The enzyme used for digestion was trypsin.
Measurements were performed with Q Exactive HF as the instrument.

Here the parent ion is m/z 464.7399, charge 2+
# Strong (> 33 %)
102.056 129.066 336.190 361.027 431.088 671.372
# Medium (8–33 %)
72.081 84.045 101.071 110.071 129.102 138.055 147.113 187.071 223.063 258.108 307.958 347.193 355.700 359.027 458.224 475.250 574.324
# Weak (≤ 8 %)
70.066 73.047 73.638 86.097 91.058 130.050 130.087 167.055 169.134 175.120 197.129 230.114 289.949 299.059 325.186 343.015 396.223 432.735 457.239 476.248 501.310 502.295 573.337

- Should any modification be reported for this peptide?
  Modifications to report: none.

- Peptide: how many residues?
  The peptide is 9 residues long.

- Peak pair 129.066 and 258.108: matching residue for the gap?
  The distance between the peaks is 129.042, which fits the residue mass of glutamate (E), 129.043.

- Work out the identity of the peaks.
  y(1) 147.113
y(3) 347.193
y(4) 475.250
y(5) 574.324
y(6) 671.372
y(6)²⁺ 336.190
b(2) 129.066
b(3) 258.108
y(1)-H2O 129.102
y(1)-NH3 130.087
y(4)-H2O 457.239
y(4)-NH3 458.224
a(2) 101.071
a(3) 230.114
PV-CO internal 169.134
GE internal 187.071
PV internal 197.129
PVQ internal 325.186
PVQA internal 396.223
Imm-P 70.066
Imm-V 72.081
Imm-E-H2O 84.045
Imm-E 102.056

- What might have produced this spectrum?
  AGEPVQAEK - 99%

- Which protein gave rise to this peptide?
  6-phosphogluconate dehydrogenase (gnd, Q0RQF3), residues 165 to 173.

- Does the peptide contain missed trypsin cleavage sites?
  Zero.